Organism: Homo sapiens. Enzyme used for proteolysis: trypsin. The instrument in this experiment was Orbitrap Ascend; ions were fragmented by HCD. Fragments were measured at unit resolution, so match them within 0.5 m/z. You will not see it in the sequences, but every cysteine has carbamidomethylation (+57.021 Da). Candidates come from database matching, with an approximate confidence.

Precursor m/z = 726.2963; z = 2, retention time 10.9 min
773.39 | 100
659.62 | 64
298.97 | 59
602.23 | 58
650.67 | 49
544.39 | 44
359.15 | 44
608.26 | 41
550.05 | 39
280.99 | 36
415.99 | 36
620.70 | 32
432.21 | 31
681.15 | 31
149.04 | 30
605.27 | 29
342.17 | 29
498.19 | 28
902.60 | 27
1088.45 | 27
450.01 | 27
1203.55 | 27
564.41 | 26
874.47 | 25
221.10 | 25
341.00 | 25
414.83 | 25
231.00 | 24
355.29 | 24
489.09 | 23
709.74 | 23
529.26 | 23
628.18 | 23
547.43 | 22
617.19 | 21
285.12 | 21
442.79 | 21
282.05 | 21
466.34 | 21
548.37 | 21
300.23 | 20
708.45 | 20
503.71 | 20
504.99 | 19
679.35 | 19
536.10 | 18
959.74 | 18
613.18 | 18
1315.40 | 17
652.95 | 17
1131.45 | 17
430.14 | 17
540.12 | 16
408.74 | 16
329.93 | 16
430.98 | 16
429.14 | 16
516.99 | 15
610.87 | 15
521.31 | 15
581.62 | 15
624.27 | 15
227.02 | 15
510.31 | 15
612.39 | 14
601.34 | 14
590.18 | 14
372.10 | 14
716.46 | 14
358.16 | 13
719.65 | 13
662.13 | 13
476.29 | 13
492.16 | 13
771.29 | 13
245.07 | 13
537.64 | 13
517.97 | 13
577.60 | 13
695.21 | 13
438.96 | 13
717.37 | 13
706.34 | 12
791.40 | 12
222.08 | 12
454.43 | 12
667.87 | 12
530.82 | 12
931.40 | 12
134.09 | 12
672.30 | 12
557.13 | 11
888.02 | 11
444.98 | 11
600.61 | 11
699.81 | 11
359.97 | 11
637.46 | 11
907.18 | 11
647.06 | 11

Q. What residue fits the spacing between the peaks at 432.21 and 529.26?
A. The spacing comes out at 97.05. That corresponds to proline (P), residue mass 97.05.

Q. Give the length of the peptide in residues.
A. 12 residues long.

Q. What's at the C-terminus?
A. D (aspartate).

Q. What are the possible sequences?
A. K[+8.0142]R[+10.0083]EPEDEGEDDD (confident, 99%)

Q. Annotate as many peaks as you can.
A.
b_6	773.39
b_10 2+	602.23
y_5	550.05
b_3	432.21
b_9	1088.45
b_10	1203.55
y_2-H2O	231.00
b_4	529.26
b_2-H2O	285.12
y_11	1315.40
y_1	134.09

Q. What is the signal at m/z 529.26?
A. Peak at m/z 529.26, assigned b_4: the first 4 residues (KREP), charge 1+.

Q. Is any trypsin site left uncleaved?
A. No missed sites.